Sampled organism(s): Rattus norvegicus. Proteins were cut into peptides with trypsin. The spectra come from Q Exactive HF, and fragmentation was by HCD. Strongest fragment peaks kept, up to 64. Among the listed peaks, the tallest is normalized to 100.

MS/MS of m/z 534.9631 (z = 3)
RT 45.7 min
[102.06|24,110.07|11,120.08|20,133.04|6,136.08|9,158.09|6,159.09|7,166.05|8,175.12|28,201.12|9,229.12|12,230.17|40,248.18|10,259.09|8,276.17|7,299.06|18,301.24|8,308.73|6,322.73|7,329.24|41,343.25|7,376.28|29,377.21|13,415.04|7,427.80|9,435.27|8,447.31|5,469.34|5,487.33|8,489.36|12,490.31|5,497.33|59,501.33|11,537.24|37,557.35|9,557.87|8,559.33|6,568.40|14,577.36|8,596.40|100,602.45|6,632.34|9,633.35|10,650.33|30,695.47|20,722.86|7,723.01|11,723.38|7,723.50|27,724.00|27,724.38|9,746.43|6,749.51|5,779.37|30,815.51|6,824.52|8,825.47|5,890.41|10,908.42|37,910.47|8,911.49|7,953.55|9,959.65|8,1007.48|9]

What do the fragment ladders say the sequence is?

Neutral precursor mass: 1601.867 Da, from m/z 534.9631 at charge 3+.

With water plus a proton (19.018) as the starting point, the y ladder from the C-terminus reads:
y1 175.12: +156.10 = R
y2 276.17: +101.05 = T
y3 377.21: +101.04 = T
y4 537.24: +160.03 = C(+57.02)
y5 650.33: +113.09 = L/I
y6 779.37: +129.04 = E
y7 908.42: +129.05 = E
y8 1007.48: +99.06 = V
The whole peptide (MH+) lies 595.39 above the last y ion, matching a gap (residues unknown)

b ladder (N-terminus first), start = proton (1.007):
b1 329.24: +328.23 = V with the terminal +229.16
b3 497.33: +168.09 = a gap that may be A + P (this step gives no order)
b4 596.40: +99.07 = V
b5 695.47: +99.07 = V
b6 824.52: +129.05 = E
b7 953.55: +129.03 = E

What the steps support is (tmt)-V[168.09]VVEELC(cam)TTR; they leave the rest open. Any L could be I.

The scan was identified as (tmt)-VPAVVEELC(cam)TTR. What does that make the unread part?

PA accounts for the 168.09 gap (calc. 168.090).
The peptide's calculated mass is 1601.865 Da.

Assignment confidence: firm
Explained peaks: imm. E 102.06, imm. C(cam) 133.04, y1-17 158.09, y1 175.12, int(VE-28) 201.12, int(VE) 229.12, cleaved tag 230.17, int(EE) 259.09, y2 276.17, a1 301.24, b1 329.24, y3 377.21, a3 469.34, b3 497.33, y4 537.24, a4 568.40, b4 596.40, y5 650.33, b5 695.47, y6 779.37, b6 824.52, y7-18 890.41, y7 908.42, b7 953.55, y8 1007.48